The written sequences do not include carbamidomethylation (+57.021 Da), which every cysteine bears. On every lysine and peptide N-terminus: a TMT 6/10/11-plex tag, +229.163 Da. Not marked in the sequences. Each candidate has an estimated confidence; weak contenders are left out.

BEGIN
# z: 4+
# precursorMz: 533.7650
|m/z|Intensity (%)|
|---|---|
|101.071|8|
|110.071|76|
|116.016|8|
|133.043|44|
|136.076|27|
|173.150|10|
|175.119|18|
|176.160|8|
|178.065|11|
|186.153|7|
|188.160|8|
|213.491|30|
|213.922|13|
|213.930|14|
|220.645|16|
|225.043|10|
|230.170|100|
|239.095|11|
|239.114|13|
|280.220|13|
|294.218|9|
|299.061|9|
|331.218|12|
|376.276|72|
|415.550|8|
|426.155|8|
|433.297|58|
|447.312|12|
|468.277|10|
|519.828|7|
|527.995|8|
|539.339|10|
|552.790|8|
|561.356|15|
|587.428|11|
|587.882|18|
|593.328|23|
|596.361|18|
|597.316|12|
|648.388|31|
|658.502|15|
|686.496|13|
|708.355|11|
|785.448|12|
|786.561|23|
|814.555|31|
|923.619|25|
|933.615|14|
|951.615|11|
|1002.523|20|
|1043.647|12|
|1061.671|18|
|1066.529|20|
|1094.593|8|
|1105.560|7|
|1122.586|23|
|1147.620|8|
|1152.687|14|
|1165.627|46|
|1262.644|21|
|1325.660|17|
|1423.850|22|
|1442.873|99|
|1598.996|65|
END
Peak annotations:
230.170 → tag ion
110.071 → immonium H
376.276 → y(1)
433.297 → y(2)
133.043 → immonium C(cam)
1122.586 → b(8)
593.328 → y(3)
1066.529 → p(2+)
597.316 → b(9)(2+)
331.218 → b(1)
708.355 → y(4)
468.277 → b(2)
1094.593 → a(8)
552.790 → b(8)-18(2+)
1105.560 → b(8)-17
Peptide: THTGERPNACADCGK - 0.99
PTMs: only the fixed ones; Chemical formula: C80[13C]8H144N26[15N]2O29S2; Theoretical neutral mass: 2131.0305 Da; Error: +0.2 ppm; Neutral mass: 2131.031 Da; Order taken from the database: T3-N8, C10-A11

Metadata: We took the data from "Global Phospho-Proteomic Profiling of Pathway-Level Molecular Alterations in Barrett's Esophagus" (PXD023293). The sample comes from Homo sapiens. Experimental condition: material: esophageal biopsy; multiplexed: Barrett's esophagus, paired adjacent normal and non-Barrett's control biopsies. enzyme=trypsin. Instrument of acquisition: Q Exactive HF-X. These are deconvoluted peaks, so an ion of higher charge, the precursor included, can appear at its 1+ m/z.